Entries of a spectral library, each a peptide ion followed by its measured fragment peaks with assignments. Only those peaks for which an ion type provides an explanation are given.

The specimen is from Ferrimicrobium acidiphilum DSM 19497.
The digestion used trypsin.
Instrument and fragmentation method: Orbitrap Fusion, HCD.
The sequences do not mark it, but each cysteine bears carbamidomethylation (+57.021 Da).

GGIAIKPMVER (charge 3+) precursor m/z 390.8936
<peaks>
115.0499 -> 23 [b2]
157.1330 -> 165 [internal IA-CO]
175.1185 -> 48 [y1]
185.1278 -> 51 [internal IA]
228.1338 -> 48 [b3]
242.1862 -> 29 [internal IK]
316.1653 -> 55 [y5²⁺]
371.7009 -> 33 [y6-NH3²⁺]
380.2126 -> 168 [y6²⁺]
403.2289 -> 35 [y3]
472.2736 -> 149 [y8²⁺]
534.2704 -> 41 [y4]
614.2946 -> 23 [y5-NH3]
631.3236 -> 1000 [y5]
759.4184 -> 152 [y6]
</peaks>
Reliability: confident

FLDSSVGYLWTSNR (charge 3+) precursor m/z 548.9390
<peaks>
136.0753 -> 244 [imm Y]
159.0911 -> 234 [imm W]
175.1195 -> 34 [y1]
233.1645 -> 174 [a2]
261.1598 -> 74 [b2]
323.6503 -> 121 [y5-NH3²⁺]
332.1643 -> 71 [y5²⁺]
477.2418 -> 702 [y4]
532.2427 -> 36 [b5-H2O]
645.3082 -> 88 [y5-H2O]
646.3001 -> 60 [y5-NH3]
663.3219 -> 1000 [y5]
688.3333 -> 83 [b7-H2O]
706.3411 -> 98 [b7]
758.4001 -> 41 [y6-H2O]
776.4050 -> 207 [y6]
851.3960 -> 118 [b8-H2O]
869.4033 -> 92 [b8]
996.4929 -> 98 [y8]
</peaks>
Reliability: confident

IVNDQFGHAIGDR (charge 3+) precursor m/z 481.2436
<peaks>
175.1191 -> 128 [y1]
185.1649 -> 628 [a2]
213.1596 -> 142 [b2]
347.1686 -> 180 [y3]
358.1366 -> 160 [internal NDQ]
460.2540 -> 156 [y4]
491.7472 -> 157 [b9²⁺]
492.2412 -> 194 [y9-NH3²⁺]
500.7530 -> 116 [y9²⁺]
531.2922 -> 236 [y5]
558.2654 -> 217 [y10²⁺]
558.7703 -> 227 [y10²⁺ isotope]
606.2838 -> 95 [y11-H2O²⁺]
606.7778 -> 273 [y11-NH3²⁺]
615.2886 -> 1000 [y11²⁺]
656.3115 -> 138 [y12-NH3²⁺]
664.8232 -> 379 [y12²⁺]
665.3246 -> 390 [y12²⁺ isotope]
668.3512 -> 122 [y6]
725.3734 -> 453 [y7]
872.4402 -> 346 [y8]
1000.5002 -> 80 [y9]
</peaks>
Reliability: confident